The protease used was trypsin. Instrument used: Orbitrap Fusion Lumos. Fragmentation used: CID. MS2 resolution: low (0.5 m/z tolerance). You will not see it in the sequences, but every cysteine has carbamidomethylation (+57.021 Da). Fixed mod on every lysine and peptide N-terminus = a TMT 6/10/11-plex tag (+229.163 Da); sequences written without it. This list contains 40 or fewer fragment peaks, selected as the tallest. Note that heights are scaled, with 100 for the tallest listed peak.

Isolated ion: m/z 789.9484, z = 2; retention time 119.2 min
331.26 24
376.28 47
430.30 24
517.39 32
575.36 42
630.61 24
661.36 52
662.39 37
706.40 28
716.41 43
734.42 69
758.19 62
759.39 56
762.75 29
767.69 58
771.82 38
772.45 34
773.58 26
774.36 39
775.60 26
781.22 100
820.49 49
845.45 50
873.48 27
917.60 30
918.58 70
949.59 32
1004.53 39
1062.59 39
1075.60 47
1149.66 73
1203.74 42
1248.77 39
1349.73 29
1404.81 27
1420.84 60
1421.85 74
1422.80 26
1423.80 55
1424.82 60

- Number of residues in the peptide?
  It has 10 residues.

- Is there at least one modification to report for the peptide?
  No, none to report.

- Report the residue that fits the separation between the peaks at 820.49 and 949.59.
  A difference of 129.10 is observed; it matches glutamate (E), residue mass 129.04.

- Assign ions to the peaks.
  331.26: b_1+, 376.28: y_1+, 430.30: b_2+, 517.39: b_3+, 575.36: y_3+, 630.61: b_4+, 706.40: y_4+, 781.22: prec-H2O++, 820.49: y_5+, 873.48: b_6+, 949.59: y_6+, 1004.53: b_7+, 1062.59: y_7+, 1075.60: b_8+, 1149.66: y_8+, 1203.74: b_9+, 1248.77: y_9+

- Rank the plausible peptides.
  TVSLENMAQK
Conf.: 0.99
Other possibilities: none in contention

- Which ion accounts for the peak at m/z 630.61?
  At m/z 630.61 the ion is b_4+, which denotes the first 4 residues (TVSL), charge 1+.